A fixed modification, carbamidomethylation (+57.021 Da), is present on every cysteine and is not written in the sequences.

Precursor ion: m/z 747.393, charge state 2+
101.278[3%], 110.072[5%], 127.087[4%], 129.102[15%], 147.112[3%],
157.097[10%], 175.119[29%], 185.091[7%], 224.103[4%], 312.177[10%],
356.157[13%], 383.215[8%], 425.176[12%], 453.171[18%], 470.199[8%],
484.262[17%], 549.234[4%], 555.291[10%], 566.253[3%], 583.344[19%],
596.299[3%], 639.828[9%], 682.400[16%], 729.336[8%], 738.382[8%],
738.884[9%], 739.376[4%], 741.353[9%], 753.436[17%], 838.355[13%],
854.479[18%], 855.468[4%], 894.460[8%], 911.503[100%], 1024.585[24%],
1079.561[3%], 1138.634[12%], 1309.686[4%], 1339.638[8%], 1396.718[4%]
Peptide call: PSGNNLGTAVVTAHR
Reliability: almost certain, 99%
Other candidates: -
Mods: none
Calculated monoisotopic mass: 1492.7746 Da
Bonds covered: 12 of 14
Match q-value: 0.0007
Neutral mass: 1492.771 Da
Termini: one end was not made by the enzyme
Fragment ions:
101.278[3%] unknown, 110.072[5%] immonium H, 127.087[4%] unknown, 129.102[15%] unknown, 147.112[3%] unknown,
157.097[10%] a2, 175.119[29%] y1, 185.091[7%] b2, 224.103[4%] b3-H2O, 312.177[10%] y2,
356.157[13%] b4, 383.215[8%] y3, 425.176[12%] unknown, 453.171[18%] b5-NH3, 470.199[8%] b5,
484.262[17%] y4, 549.234[4%] unknown, 555.291[10%] unknown, 566.253[3%] b6-NH3, 583.344[19%] unknown,
596.299[3%] unknown, 639.828[9%] unknown, 682.400[16%] y6, 729.336[8%] unknown, 738.382[8%] prec-H2O 2+,
738.884[9%] prec-NH3 2+, 739.376[4%] unknown, 741.353[9%] b8, 753.436[17%] y7, 838.355[13%] unknown,
854.479[18%] y8, 855.468[4%] unknown, 894.460[8%] unknown, 911.503[100%] y9, 1024.585[24%] y10,
1079.561[3%] unknown, 1138.634[12%] y11, 1309.686[4%] y13, 1339.638[8%] unknown, 1396.718[4%] y14

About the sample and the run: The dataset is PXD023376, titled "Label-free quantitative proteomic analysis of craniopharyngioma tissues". Derived from Homo sapiens. Label-free proteomic comparison of the two craniopharyngioma subtypes, adamantinomatous (ACP) and papillary (PCP), using frozen tumor tissue. Six ACP and six PCP tumors were each analysed by single-run LC-MS/MS to find subtype-associated protein changes. The sample: material: tumor tissue; clinical group: papillary craniopharyngioma. The digest was prepared with trypsin. Instrument = Q Exactive Plus; fragmentation = HCD.